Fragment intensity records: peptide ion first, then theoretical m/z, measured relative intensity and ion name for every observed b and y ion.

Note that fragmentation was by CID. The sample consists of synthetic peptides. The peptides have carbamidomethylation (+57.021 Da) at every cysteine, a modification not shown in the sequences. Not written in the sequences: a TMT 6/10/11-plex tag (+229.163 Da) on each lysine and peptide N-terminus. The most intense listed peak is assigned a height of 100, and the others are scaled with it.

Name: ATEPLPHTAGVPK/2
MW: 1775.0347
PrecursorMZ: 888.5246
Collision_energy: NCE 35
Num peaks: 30
301.207 4 b1+
376.276 10 y1+
402.255 4 b2+
473.328 100 y2+
518.311 2 y8++
531.298 31 b3+
538.801 2 b8++
572.397 3 y3+
602.830 6 b10++
623.379 5 y10++
628.350 8 b4+
629.418 15 y4+
652.364 5 b11++
700.456 13 y5+
738.425 3 y12++
741.434 46 b5+
801.503 13 y6+
838.487 3 b6+
938.562 4 y7+
975.546 10 b7+
1035.615 43 y8+
1076.594 7 b8+
1147.631 11 b9+
1148.699 5 y9+
1204.652 9 b10+
1245.752 32 y10+
1303.721 67 b11+
1374.794 3 y11+
1400.774 2 b12+
1475.842 4 y12+

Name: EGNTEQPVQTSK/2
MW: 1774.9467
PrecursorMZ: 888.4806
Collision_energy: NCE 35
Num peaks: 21
359.213 22 b1+
376.276 24 y1+
416.234 7 b2+
463.308 35 y2+
530.277 26 b3+
564.355 50 y3+
631.325 25 b4+
692.414 48 y4+
760.367 100 b5+
791.482 13 y5+
888.426 15 b6+
985.479 10 b7+
1016.594 35 y7+
1084.547 37 b8+
1145.636 19 y8+
1212.606 29 b9+
1246.684 15 y9+
1313.653 10 b10+
1360.727 5 y10+
1400.686 11 b11+
1417.748 24 y11+

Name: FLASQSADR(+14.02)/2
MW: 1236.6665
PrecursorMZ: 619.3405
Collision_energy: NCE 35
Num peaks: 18
189.135 22 y1+
304.162 1 y2+
374.683 1 y7++
375.199 2 y3+
377.239 31 b1+
431.225 1 y8++
462.231 8 y4+
490.323 30 b2+
561.360 26 b3+
590.289 7 y5+
648.392 10 b4+
677.321 19 y6+
748.358 38 y7+
776.450 13 b5+
861.442 46 y8+
863.482 8 b6+
934.520 9 b7+
1049.547 100 b8+

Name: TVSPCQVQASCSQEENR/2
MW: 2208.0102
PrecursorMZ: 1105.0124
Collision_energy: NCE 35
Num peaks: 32
331.218 11 b1+
418.204 8 y3+
430.286 29 b2+
517.318 55 b3+
547.247 7 y4+
614.371 1 b4+
675.306 5 y5+
762.338 17 y6+
774.402 12 b5+
846.857 11 y14++
890.373 2 y15++
902.460 32 b6+
922.368 16 y7+
939.907 2 y16++
1001.529 40 b7+
1009.400 40 y8+
1080.438 36 y9+
1129.587 33 b8+
1200.624 27 b9+
1208.496 44 y10+
1287.656 13 b10+
1307.564 28 y11+
1435.623 12 y12+
1447.687 9 b11+
1534.719 5 b12+
1595.654 7 y13+
1662.778 9 b13+
1692.706 100 y14+
1779.739 67 y15+
1791.820 12 b14+
1878.807 23 y16+
1920.863 16 b15+

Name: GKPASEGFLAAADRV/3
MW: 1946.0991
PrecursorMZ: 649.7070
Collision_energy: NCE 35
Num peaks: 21
230.629 1 y4++
274.187 5 y2+
322.728 2 b2++
406.773 1 b4++
450.289 2 b5++
514.811 9 b6++
531.289 3 y5+
543.321 6 b7++
602.326 10 y6+
603.809 5 y12++
616.856 100 b8++
673.398 12 b9++
708.916 14 b10++
715.410 3 y7+
744.435 8 b11++
779.953 2 b12++
837.467 23 b13++
862.478 1 y8+
919.500 4 y9+
1135.574 1 y11+
1303.664 2 y13+

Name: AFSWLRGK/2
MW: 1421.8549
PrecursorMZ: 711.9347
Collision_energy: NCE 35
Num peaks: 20
301.207 76 b1+
351.745 2 y4++
376.276 56 y1+
433.297 100 y2+
444.784 9 y5++
448.276 68 b2+
488.301 17 y6++
495.790 12 b6++
524.300 20 b7++
535.308 56 b3+
561.835 16 y7++
589.398 30 y3+
702.482 39 y4+
721.387 48 b4+
834.471 53 b5+
888.562 38 y5+
975.594 70 y6+
990.572 53 b6+
1047.594 20 b7+
1122.662 84 y7+